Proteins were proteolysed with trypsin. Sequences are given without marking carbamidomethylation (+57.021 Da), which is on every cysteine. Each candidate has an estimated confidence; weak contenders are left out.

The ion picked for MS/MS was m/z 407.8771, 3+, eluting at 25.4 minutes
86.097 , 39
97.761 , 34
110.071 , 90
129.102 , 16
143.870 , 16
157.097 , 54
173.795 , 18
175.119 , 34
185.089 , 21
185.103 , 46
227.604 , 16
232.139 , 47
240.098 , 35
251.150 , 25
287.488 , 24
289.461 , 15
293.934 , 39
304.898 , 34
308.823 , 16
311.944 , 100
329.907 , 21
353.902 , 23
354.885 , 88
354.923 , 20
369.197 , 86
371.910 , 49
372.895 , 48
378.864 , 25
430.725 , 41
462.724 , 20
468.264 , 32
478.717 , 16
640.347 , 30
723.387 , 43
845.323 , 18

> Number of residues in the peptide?
11 residues in total.

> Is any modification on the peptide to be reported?
Yes, record oxidation on M5.

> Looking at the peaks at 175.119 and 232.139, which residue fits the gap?
Measured gap 57.020 versus residue mass 57.021: a match to glycine (G).

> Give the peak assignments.
* 175.119 = y1
* 232.139 = y2
* 369.197 = y3
* 185.103 = y3^2+
* 468.264 = y4
* 640.347 = y6
* 462.724 = y8^2+
* 378.864 = y10^3+
* 185.089 = b2
* 723.387 = y7-64
* 430.725 = y8-64^2+
* 157.097 = a2
* 86.097 = imm. L/I
* 110.071 = imm. H

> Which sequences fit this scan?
{"SPLHM[Oxidation]TAVHGR": "99%"}